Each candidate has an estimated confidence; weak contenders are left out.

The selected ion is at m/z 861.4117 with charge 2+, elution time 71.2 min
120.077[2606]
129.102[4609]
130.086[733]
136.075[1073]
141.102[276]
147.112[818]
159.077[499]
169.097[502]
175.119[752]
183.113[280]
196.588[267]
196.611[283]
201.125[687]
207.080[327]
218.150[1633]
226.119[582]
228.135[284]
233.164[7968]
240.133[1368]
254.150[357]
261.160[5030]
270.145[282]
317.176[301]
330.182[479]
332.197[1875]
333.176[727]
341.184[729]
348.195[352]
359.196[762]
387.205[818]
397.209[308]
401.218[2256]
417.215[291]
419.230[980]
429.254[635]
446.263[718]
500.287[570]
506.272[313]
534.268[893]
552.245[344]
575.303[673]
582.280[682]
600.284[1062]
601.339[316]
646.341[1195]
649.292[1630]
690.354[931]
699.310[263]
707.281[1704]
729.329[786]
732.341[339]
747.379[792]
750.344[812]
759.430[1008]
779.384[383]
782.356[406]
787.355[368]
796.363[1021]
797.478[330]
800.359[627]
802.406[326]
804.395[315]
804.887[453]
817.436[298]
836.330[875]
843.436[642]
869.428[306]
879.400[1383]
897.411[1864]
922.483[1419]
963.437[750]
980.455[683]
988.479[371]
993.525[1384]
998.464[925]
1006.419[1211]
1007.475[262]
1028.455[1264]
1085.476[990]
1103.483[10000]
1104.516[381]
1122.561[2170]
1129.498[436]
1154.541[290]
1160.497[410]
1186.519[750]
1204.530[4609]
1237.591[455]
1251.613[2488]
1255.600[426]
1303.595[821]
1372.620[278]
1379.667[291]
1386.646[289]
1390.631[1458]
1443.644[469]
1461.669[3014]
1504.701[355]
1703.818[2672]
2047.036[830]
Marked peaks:
207.080	y2 +MG
707.281	y6
836.330	y7 +E
1103.483	y10 +PGI
552.245	y10²⁺
1204.530	y11 +T
1303.595	y12 +V
1390.631	y13 +S
1461.669	y14 +A
261.160	b2 +FI
332.197	b3 +A
419.230	b4 +S
1085.476	y10-H2O
1186.519	y11-H2O
1372.620	y13-H2O
401.218	b4-H2O
500.287	b5-H2O
601.339	b6-H2O
233.164	a2
159.077	internal AS
183.113	internal VT-H2O
201.125	internal VT
397.209	internal PGIE
534.268	internal PGIEH
649.292	internal PGIEHD
Call: FIASVTPGIEHDFTMG (prob. 99%)
Modified residues: none | Chemical formula: C78H116N18O24S | Precursor mass error: -2.4 ppm | Explained intensity: 45% | Bonds covered: 8 of 15 | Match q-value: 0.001 | From protein: Autophagy-related protein 3 (SMACR_05399, A0A8S8ZMV5) | Protein positions: 330-345 | Organism: Sordaria macrospora | Neutral mass: 1720.809 Da | Peptide ends: one end was not made by the enzyme | Order not shown by the fragments: F1-I2, P7-I9, H11-T14, M15-G16

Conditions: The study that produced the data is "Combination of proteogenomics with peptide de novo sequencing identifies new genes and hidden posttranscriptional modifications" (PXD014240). In terms of species, the sample is from Sordaria macrospora. Sample conditions: strain: R19027 (wild type); genotype: wild type; genome: PRJNA391581; material: mycelium; time: 7 days; medium: BMM liquid medium; method: trypsin digestion, pH 8. Proteolytic enzyme: trypsin.